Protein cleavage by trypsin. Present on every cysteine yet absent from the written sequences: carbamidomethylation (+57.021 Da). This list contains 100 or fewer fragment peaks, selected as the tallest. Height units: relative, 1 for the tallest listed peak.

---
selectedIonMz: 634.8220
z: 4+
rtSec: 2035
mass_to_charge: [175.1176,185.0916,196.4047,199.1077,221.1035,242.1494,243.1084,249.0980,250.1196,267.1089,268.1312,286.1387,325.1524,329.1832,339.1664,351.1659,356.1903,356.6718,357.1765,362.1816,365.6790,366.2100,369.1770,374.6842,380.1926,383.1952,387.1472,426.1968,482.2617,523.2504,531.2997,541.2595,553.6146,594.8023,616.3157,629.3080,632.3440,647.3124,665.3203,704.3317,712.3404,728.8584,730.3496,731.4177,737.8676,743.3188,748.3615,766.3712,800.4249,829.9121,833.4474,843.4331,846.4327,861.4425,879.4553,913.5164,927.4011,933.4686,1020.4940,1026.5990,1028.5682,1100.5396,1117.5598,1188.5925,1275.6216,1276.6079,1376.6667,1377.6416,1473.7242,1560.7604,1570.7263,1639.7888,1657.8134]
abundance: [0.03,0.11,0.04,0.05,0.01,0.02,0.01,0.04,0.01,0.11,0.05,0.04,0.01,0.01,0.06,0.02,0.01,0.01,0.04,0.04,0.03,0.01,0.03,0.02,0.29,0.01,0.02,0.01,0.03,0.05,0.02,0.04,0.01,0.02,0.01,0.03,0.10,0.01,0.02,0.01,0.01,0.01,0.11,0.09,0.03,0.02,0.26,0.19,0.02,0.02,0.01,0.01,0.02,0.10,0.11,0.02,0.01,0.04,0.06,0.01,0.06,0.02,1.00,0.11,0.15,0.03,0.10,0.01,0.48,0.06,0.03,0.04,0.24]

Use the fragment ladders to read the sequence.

Precursor m/z 634.8220 at 4+ works out to 2535.259 Da neutral mass.

y series, C-terminal end first, starting from the mass of water plus a proton (19.018):
y1 175.1176: +156.0998 = R
y? 531.2997: +356.1821 = a stretch of undetermined residues
y? 632.3440: +101.0443 = T
y? 731.4177: +99.0737 = V
y? 846.4327: +115.0150 = D
y? 933.4686: +87.0359 = S
y? 1020.4940: +87.0254 = S
y? 1117.5598: +97.0658 = P
y? 1188.5925: +71.0327 = A
y? 1275.6216: +87.0291 = S
y? 1376.6667: +101.0451 = T
y? 1473.7242: +97.0575 = P
y? 1560.7604: +87.0362 = S
y? 1657.8134: +97.0530 = P
From the end of the y ladder to the whole peptide (MH+): 878.45 = a stretch of undetermined residues

b series, N-terminal end first, starting from the mass of a proton (1.007):
b2 267.1089: +266.1016 = a gap, perhaps E + H
b3 380.1926: +113.0837 = L/I
b? 665.3203: +285.1277 = a gap, perhaps E + R
b? 766.3712: +101.0509 = T
b? 879.4553: +113.0841 = L/I

The steps fix {266.1016}L{285.1277}TLPSPTSAPSSDVT{356.1821}R, where a mass stands for residues that they leave open. Read L as L or I.

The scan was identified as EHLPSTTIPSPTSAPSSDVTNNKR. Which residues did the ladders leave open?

The gap of 266.1016 is EH, calculated 266.102.
The gap of 285.1277 is PST, calculated 285.132.
The gap of 356.1821 is NNK, calculated 356.181.
Its calculated mass is 2535.257 Da, and the precursor gives 2535.259.

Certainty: 99%
What each peak is: y1 (175.1176), y4 (531.2997), y5 (632.3440), y6 (731.4177), y6^2 (366.2100), y7 (846.4327), y8 (933.4686), y9 (1020.4940), y10 (1117.5598), y11 (1188.5925), y11^2 (594.8023), y12 (1275.6216), y13 (1376.6667), y14 (1473.7242), y15 (1560.7604), y16 (1657.8134), b2 (267.1089), b3 (380.1926), b6 (665.3203), b7 (766.3712), b8 (879.4553), y10-NH3 (1100.5396), y12-H2O^2 (629.3080), y14-NH3^2 (728.8584), y16-H2O (1639.7888), b2-H2O (249.0980), b3-H2O (362.1816), b6-H2O (647.3124), b7-H2O (748.3615), b7-H2O^2 (374.6842), b8-H2O (861.4425), int. PS (185.0916), int. PT (199.1077), int. PST (286.1387), int. PTSA (357.1765), int. PSSD (387.1472), int. PSPTSA (541.2595)